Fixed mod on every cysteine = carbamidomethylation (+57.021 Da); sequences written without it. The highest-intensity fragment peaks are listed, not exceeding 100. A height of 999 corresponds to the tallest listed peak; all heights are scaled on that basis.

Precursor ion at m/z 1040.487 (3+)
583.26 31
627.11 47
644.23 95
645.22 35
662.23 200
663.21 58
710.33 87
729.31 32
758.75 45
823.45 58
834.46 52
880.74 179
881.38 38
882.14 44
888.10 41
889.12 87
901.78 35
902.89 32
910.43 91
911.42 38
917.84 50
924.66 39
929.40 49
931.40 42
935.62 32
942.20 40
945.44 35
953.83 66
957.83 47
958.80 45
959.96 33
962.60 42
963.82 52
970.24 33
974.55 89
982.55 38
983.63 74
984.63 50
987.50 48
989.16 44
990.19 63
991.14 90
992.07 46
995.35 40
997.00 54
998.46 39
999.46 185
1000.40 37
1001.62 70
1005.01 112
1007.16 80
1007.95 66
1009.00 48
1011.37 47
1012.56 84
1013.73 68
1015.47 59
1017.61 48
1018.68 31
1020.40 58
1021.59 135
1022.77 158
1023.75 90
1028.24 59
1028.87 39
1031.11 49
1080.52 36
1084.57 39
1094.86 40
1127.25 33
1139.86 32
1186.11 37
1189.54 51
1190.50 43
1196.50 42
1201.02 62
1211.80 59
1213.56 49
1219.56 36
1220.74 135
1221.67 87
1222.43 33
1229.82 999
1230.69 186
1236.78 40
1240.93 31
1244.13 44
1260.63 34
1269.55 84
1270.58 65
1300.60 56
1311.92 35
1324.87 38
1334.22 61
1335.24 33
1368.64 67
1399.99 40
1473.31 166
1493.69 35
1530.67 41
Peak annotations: 710.33 = y5; 823.45 = y6 +I; 910.43 = y7 +S; 1269.55 = y11; 1368.64 = y12 +V; 1229.82 = y23++; 662.23 = b6; 1080.52 = y9-H2O; 1220.74 = y23-H2O++; 644.23 = b6-H2O; 1473.31 = y27++ or b28++; 645.22 = b6-H2O isotope; 663.21 = b6 isotope; 911.42 = y7 isotope; 1270.58 = y11 isotope
Proposed sequence: SSVCDIPPTGLSMASTFVGNSTSIQEMFR 0.90
Chemical formula: C132H211N35O46S3
Monoisotopic mass: 3118.4410 Da
Explained intensity: 32%
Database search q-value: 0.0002

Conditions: Cleaved with trypsin. Fragmentation was done with CID. Expect fragment mass errors of up to 0.5 m/z.